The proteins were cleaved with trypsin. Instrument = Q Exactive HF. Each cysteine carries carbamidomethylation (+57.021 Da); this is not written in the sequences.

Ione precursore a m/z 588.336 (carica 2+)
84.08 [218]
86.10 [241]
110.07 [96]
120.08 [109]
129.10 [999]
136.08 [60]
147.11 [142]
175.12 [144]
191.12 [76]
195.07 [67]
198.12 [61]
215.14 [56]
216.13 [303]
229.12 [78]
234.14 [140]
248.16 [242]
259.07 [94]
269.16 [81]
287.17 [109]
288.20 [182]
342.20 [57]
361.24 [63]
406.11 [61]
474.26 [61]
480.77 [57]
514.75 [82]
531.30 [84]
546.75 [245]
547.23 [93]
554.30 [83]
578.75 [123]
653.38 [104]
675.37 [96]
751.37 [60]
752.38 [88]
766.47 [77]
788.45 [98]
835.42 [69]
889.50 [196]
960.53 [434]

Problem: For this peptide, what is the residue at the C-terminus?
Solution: Lysine (K).

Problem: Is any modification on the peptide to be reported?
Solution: No.

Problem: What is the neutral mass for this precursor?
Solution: M = (m/z − 1.00728) × 2 = 1174.657 Da.

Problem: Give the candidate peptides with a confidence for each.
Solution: SKATIQALESK (very strong)

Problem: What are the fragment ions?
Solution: imm(K-NH3) = 84.08; imm(L/I) = 86.10; y1-H2O = 129.10; y1 = 147.11; b2-H2O = 198.12; b2 = 216.13; y2 = 234.14; b3-H2O = 269.16; b3 = 287.17; y9^2 = 480.77; y6 = 675.37; y7 = 788.45; y8 = 889.50; y9 = 960.53

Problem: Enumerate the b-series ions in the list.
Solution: b2 and b3.